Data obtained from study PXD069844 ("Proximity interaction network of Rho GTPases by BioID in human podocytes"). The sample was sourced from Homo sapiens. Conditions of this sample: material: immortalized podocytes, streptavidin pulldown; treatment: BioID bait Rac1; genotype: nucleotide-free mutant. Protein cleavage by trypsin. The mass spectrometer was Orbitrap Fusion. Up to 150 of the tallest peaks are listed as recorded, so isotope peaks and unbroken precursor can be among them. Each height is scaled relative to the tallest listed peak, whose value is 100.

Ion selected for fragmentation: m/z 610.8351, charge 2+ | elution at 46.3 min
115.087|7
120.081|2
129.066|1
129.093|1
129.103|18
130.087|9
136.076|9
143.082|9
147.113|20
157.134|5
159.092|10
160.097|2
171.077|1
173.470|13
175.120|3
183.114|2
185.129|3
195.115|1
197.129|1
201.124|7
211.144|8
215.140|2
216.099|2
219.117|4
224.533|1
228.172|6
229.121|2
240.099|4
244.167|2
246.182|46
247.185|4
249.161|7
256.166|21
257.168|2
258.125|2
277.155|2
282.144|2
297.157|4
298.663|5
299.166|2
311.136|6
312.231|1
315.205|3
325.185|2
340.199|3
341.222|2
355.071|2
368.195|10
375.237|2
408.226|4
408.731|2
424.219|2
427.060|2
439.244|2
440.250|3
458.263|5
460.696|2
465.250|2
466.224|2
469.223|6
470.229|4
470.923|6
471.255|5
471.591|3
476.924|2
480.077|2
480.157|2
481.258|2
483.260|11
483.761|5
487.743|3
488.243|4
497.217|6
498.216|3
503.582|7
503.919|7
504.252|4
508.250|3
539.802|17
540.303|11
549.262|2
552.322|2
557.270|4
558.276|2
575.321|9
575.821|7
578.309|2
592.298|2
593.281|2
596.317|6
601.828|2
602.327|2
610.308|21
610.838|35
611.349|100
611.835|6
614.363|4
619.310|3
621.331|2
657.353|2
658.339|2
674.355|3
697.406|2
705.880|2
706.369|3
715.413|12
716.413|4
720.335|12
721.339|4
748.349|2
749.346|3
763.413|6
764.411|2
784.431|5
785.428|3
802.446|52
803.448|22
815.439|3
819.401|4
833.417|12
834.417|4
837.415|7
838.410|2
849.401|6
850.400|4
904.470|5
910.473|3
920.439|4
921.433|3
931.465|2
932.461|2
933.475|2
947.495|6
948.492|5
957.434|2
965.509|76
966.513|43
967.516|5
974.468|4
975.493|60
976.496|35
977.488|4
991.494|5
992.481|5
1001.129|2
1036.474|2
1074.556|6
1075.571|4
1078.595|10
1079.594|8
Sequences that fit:
- AAIYSTRPDVK 99%
Mods: none; Mass error: -0.4 ppm; From protein: Gamma-adducin (ADD3, Q9UEY8); Neutral mass: 1219.656 Da; Termini: one end was not made by the enzyme
Marked peaks:
mz,ion
147.113,y1
246.182,y2
458.263,y4
614.363,y5
715.413,y6
802.446,y7
965.509,y8
483.260,y8^2
1078.595,y9
539.802,y9^2
575.321,y10^2
143.082,b2
256.166,b3
763.413,b7
975.493,b9
1074.556,b10
129.103,y1-H2O
130.087,y1-NH3
440.250,y4-H2O
697.406,y6-H2O
784.431,y7-H2O
947.495,y8-H2O
115.087,a2
228.172,a3
601.828,precursor-H2O^2
610.838,precursor^2
157.134,internal AI-CO
185.129,internal AI
249.161,internal IY-CO
277.155,internal IY
508.250,internal YSTR
136.076,Y immonium
247.185,y2 isotope
257.168,b3 isotope
483.761,y8^2 isotope
540.303,y9^2 isotope
575.821,y10^2 isotope
602.327,precursor-H2O^2 isotope
716.413,y6 isotope
764.411,b7 isotope
785.428,y7-H2O isotope
803.448,y7 isotope
948.492,y8-H2O isotope
966.513,y8 isotope
967.516,y8 2nd isotope
976.496,b9 isotope
1079.594,y9 isotope